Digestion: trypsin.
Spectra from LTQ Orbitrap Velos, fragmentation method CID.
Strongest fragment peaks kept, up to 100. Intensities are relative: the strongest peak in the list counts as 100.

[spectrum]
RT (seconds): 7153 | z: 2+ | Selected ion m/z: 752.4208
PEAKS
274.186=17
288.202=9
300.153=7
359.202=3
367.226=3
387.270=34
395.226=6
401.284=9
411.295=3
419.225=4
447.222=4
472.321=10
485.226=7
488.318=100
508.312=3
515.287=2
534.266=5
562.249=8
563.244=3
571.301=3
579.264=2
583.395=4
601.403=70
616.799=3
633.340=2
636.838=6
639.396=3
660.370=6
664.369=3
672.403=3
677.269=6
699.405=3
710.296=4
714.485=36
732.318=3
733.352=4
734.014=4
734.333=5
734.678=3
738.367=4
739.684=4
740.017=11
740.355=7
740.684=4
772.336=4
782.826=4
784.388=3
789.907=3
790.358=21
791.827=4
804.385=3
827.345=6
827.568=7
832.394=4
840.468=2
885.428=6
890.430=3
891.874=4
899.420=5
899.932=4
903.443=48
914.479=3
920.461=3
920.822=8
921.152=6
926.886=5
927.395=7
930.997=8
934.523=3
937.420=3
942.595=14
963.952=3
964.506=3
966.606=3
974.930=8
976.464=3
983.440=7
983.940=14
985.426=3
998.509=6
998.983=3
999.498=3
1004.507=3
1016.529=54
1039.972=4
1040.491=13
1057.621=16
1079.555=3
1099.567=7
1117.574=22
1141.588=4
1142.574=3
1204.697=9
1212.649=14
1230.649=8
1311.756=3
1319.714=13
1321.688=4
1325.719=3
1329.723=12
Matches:
1. ALDFDDLLLTLVR: 99%
Monoisotopic mass: 1502.8344 Da | Precursor error: -4.9 ppm | Neutral mass: 1502.827 Da
Assigned peaks:
ion	m/z
y2	274.186
y3	387.270
y4	488.318
y5	601.403
y6	714.485
y7	827.568
y8	942.595
y9	1057.621
y10	1204.697
y11	1319.714
b3	300.153
b4	447.222
b5	562.249
b6	677.269
b7	790.358
b8	903.443
b9	1016.529
b10	1117.574
b11	1230.649
b12	1329.723
y5-H2O	583.395
b8-H2O	885.428
b9-H2O	998.509
b10-H2O	1099.567
b11-H2O	1212.649
a4	419.225